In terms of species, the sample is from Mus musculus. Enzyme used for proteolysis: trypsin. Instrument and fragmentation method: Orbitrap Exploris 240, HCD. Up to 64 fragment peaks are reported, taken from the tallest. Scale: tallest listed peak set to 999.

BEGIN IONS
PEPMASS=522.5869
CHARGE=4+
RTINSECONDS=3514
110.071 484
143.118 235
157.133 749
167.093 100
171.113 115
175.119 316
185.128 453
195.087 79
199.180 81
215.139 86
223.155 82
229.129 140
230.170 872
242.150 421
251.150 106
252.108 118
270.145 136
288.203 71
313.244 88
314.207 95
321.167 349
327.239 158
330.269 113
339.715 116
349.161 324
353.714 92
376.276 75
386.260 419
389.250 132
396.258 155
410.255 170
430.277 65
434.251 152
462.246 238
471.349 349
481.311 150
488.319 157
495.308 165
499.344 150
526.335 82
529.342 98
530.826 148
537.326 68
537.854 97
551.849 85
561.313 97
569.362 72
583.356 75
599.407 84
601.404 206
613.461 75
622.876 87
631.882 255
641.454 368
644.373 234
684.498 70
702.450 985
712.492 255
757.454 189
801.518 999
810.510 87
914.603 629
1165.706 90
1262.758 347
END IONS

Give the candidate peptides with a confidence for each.
LAGLLK[TMT6plex]PGGHLVTLVTLR
Reliability: confident, 99%

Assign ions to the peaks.
- y1, 175.119
- y2, 288.203
- y3, 389.250
- y4, 488.319
- y5, 601.404
- y6, 702.450
- y7, 801.518
- y8, 914.603
- y9^2+, 526.335
- y11, 1165.706
- y11^2+, 583.356
- y12, 1262.758
- y12^2+, 631.882
- y13^2+, 810.510
- b2, 185.128
- b3, 242.150
- y12-18^2+, 622.876
- a2, 157.133
- int GL-28, 143.118
- int GH-28, 167.093
- int GL, 171.113
- int GH, 195.087
- int TL, 215.139
- int HL-28, 223.155
- int HL, 251.150
- int GGH, 252.108
- int LVT, 314.207
- int PGGH, 349.161
- int PGGHL, 462.246
- int LK[TMT6plex], 471.349
- int PGGHLV, 561.313
- int K[TMT6plex]PGG, 569.362
- int GLLK[TMT6plex], 641.454
- imm. H, 110.071
- whole tag, 230.170

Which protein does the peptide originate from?
Indolethylamine N-methyltransferase (Inmt, P40936), residues 184 to 201.

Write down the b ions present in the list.
b2 and b3.

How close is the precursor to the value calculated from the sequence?
Theory gives m/z 522.5871; the error is then -0.4 ppm.